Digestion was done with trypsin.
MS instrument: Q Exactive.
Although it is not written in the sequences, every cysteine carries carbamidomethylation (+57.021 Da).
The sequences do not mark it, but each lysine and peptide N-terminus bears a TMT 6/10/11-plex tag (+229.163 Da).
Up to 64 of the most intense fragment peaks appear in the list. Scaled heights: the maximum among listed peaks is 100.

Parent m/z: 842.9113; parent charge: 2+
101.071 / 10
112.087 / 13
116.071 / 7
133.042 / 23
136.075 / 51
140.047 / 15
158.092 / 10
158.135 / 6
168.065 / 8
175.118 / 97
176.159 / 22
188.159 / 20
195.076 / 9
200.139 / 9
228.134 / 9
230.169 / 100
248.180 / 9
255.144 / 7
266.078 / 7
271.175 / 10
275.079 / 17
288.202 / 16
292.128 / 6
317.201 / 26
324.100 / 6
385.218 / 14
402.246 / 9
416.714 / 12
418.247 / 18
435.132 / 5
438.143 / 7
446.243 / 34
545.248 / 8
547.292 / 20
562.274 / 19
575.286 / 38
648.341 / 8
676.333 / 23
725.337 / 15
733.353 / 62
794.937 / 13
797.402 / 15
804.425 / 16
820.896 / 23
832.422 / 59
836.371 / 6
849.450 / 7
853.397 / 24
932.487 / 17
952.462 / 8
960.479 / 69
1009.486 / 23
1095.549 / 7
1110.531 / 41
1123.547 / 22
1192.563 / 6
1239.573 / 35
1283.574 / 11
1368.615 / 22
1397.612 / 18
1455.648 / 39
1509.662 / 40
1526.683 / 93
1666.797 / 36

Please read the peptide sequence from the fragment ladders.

The precursor appears at m/z 842.9113 with charge 2+; its neutral mass is 1683.808 Da.

y ions: C-terminus first, starting mass water plus a proton (19.018):
y1 175.118: +156.100 = R
y2 288.202: +113.084 = L/I
y3 402.246: +114.044 = N
y4 562.274: +160.028 = C(+57.02)
y5 725.337: +163.063 = Y
y6 853.397: +128.060 = Q
y7 952.462: +99.065 = V
y8 1009.486: +57.024 = G
y9 1110.531: +101.045 = T
y10 1239.573: +129.042 = E
y11 1368.615: +129.042 = E
What remains between the final y ion and the whole peptide (MH+)? 316.20 = S with the terminal +229.16

b series, read from the N-terminus, beginning at a proton (1.007):
b1 317.201: +316.194 = S with the terminal +229.16
b2 446.243: +129.042 = E
b3 575.286: +129.043 = E
b4 676.333: +101.047 = T
b5 733.353: +57.020 = G
b6 832.422: +99.069 = V
b7 960.479: +128.057 = Q
b8 1123.547: +163.068 = Y
b9 1283.574: +160.027 = C(+57.02)
b10 1397.612: +114.038 = N
Step from the final b ion to the whole peptide (MH+ - H2O): 269.19 = a gap that could be L/I + R

Spectrum assigned to SEETGVQYCNIR (calc. 1683.809 Da). The masses do not tell L from I, so that choice is not read from the ladders.

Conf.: 99%
Peaks accounted for: 101.071 imm Q, 112.087 imm R-NH3, 133.042 imm C(cam), 136.075 imm Y, 158.092 y1-NH3, 175.118 y1, 200.139 int. VQ-CO, 228.134 int. VQ, 230.169 cleaved tag, 271.175 y2-NH3, 275.079 int. CN, 288.202 y2, 292.128 int. QY, 317.201 b1, 324.100 int. YC, 385.218 y3-NH3, 402.246 y3, 418.247 a2, 438.143 int. YCN, 446.243 b2, 545.248 y4-NH3, 547.292 a3, 562.274 y4, 575.286 b3, 648.341 a4, 676.333 b4, 725.337 y5, 733.353 b5, 804.425 a6, 832.422 b6, 836.371 y6-NH3, 853.397 y6, 932.487 a7, 952.462 y7, 960.479 b7, 1009.486 y8, 1095.549 a8, 1110.531 y9, 1123.547 b8, 1239.573 y10, 1283.574 b9, 1368.615 y11, 1397.612 b10